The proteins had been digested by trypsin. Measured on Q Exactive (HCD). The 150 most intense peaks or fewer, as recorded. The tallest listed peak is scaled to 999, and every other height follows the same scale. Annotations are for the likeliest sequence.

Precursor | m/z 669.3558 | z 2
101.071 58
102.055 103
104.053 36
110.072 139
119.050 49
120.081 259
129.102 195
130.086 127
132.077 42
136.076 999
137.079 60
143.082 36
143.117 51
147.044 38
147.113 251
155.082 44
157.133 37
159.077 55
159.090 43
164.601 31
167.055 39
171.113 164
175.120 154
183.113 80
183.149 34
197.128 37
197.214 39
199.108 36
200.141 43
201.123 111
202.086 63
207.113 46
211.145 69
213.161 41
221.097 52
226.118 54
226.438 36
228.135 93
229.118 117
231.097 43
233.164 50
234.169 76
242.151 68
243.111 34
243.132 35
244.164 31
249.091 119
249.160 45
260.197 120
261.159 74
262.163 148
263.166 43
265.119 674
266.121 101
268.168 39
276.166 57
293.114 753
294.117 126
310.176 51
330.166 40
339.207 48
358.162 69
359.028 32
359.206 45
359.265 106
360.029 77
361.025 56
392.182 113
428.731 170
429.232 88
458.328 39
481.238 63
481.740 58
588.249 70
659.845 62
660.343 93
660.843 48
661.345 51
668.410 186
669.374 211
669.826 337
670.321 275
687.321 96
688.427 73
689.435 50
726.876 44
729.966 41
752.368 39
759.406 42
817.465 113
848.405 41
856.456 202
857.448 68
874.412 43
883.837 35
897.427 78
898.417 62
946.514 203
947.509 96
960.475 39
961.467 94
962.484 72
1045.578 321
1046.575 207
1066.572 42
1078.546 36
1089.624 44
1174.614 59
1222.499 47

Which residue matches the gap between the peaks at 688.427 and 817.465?
Observed difference: 129.038. Matching residue: glutamate (E). Residue mass: 129.043.

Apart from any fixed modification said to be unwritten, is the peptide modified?
No, nothing to report.

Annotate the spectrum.
147.113 [y1 +K]; 260.197 [y2 +I]; 359.265 [y3 +V]; 458.328 [y4 +V]; 688.427 [y6 +TE]; 817.465 [y7 +E]; 946.514 [y8 +E]; 1045.578 [y9 +V]; 1174.614 [y10 +E]; 293.114 [b2 +YE]; 392.182 [b3 +V]; 129.102 [y1-H2O]; 130.086 [y1-NH3]; 265.119 [a2]; 660.343 [precursor-H2O^2]; 201.123 [int EV-CO]; 213.161 [int VI]; 229.118 [int EV]; 231.097 [int ET]; 330.166 [int TEV]; 358.162 [int EVE]; 429.232 [int TEVV]; 102.055 [imm. E]; 136.076 [imm. Y]; 137.079 [imm. Y iso1]; 266.121 [a2 iso1]; 294.117 [b2 iso1]; 660.843 [precursor-H2O^2 iso1]; 661.345 [precursor-H2O^2 iso2]; 689.435 [y6 iso1]; 947.509 [y8 iso1]; 1046.575 [y9 iso1]

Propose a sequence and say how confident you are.
YEVEETEVVIK - 90%

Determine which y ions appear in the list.
y1, y2, y3, y4, y6, y7, y8, y9 and y10.

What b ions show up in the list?
b2 and b3.

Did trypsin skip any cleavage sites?
None.

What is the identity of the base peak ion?
Ion imm. Y is the peak at m/z 136.076: the immonium ion of tyrosine.